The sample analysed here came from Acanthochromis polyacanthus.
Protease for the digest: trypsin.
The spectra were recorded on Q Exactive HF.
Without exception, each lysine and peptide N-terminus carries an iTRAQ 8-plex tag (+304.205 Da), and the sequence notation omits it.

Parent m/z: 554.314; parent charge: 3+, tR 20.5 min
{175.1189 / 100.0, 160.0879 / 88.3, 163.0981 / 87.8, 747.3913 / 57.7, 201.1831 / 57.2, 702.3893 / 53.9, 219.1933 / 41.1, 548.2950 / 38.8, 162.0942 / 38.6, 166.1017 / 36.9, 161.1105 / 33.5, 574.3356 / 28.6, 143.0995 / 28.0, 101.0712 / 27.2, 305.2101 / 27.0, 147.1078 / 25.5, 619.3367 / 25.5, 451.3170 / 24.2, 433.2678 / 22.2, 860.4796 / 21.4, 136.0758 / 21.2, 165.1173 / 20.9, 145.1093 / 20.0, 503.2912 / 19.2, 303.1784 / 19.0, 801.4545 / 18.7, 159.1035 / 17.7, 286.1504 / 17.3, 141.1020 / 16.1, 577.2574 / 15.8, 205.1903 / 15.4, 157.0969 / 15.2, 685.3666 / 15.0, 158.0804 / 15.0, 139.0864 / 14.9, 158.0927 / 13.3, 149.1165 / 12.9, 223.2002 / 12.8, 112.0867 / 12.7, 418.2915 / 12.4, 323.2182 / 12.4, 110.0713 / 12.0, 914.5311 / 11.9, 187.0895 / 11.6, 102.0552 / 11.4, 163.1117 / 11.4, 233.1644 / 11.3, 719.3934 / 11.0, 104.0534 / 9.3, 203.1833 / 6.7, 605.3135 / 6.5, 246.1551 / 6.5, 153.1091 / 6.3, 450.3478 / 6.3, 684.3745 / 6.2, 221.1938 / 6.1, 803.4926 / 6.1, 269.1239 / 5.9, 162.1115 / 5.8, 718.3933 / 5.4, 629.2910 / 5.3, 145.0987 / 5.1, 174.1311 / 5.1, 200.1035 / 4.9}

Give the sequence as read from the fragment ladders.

Charge 3+ and m/z 554.314 put the neutral mass of the precursor at 1659.920 Da.

y ladder (C-terminus first), start = water + proton (19.018):
y1 175.1189: +156.1011 = R
y2 303.1784: +128.0595 = Q
y4 503.2912: +200.1128 = a gap consistent with L/I + S, or T + V
y5 574.3356: +71.0444 = A
y6 702.3893: +128.0537 = Q
y7 801.4545: +99.0652 = V
y8 914.5311: +113.0766 = L/I
Subtract the last y ion from the whole peptide (MH+): 746.40 = residues left unassigned

b series (read from the N-terminus; start 1.007, a proton):
b1 433.2678: +432.2605 = Q with the terminal +304.21
b2 548.2950: +115.0272 = D
b3 619.3367: +71.0417 = A
b4 747.3913: +128.0546 = Q
b5 860.4796: +113.0883 = L/I

What the steps support is QDAQLVQA[200.1128 Da]QR; they leave the rest open. I and L are not distinguished.

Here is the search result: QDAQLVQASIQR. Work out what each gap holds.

The gap of 200.1128 is SI, calculated 200.116.
Calculated mass 1659.921 Da; observed 1659.920 Da.

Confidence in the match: 99%
Assignments: 175.12 y1 | 747.39 b4 | 702.39 y6 | 548.30 b2 | 574.34 y5 | 101.07 imm Q | 305.21 cleaved tag | 619.34 b3 | 433.27 b1 | 860.48 b5 | 503.29 y4 | 303.18 y2 | 801.45 y7 | 286.15 y2-NH3 | 685.37 y6-NH3 | 158.09 y1-NH3 | 112.09 imm R-NH3 | 914.53 y8 | 719.39 a4 | 684.37 y6-H2O